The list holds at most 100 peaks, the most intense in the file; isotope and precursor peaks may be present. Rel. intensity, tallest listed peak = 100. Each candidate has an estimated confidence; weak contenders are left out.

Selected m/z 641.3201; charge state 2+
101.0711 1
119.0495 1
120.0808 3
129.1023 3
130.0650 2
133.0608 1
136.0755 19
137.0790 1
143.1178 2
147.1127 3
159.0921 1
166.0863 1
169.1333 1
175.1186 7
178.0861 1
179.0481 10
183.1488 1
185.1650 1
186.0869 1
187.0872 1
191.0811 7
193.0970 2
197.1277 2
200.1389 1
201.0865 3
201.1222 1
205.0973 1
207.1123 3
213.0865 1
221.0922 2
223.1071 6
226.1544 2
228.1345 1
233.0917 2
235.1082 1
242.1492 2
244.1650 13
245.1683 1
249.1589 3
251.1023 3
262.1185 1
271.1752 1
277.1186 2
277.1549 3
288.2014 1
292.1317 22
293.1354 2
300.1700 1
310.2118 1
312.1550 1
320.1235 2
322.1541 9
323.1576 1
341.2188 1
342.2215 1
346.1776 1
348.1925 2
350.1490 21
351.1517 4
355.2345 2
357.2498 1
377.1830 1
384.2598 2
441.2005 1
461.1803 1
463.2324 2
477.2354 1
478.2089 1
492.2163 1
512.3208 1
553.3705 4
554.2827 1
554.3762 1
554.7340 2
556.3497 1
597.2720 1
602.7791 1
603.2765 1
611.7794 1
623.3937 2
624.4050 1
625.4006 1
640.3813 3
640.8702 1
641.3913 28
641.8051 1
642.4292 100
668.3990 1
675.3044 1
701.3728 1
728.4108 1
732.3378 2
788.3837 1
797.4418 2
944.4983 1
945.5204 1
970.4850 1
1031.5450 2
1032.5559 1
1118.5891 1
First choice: YSSFEDPVIPK
Conf.: confident, 99%
Elemental formula: C60H88N12O19 | Precursor error: -2.5 ppm | Bond coverage: 8 of 10 | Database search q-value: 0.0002 | Neutral mass: 1280.626 Da | Order not shown by the fragments: Y1-S2, P7-V8
Fragment matches: 120.0808 imm F | 129.1023 y1-H2O+ | 136.0755 imm Y | 137.0790 imm Y iso1 | 147.1127 y1+ | 223.1071 a2+ | 226.1544 y2-H2O+ | 233.0917 b2-H2O+ | 244.1650 y2+ | 245.1683 y2+ iso1 | 251.1023 b2+ | 310.2118 internal-PVI | 312.1550 internal-DPV | 320.1235 b3-H2O+ | 357.2498 y3+ | 441.2005 internal-EDPV | 553.3705 y5+ | 554.3762 y5+ iso1 | 668.3990 y6+ | 797.4418 y7+ | 944.4983 y8+ | 1031.5450 y9+ | 1032.5559 y9+ iso1

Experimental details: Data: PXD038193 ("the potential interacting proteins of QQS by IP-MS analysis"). This sample is of Arabidopsis thaliana origin. Digest: trypsin. How were the spectra acquired? On LTQ, using HCD.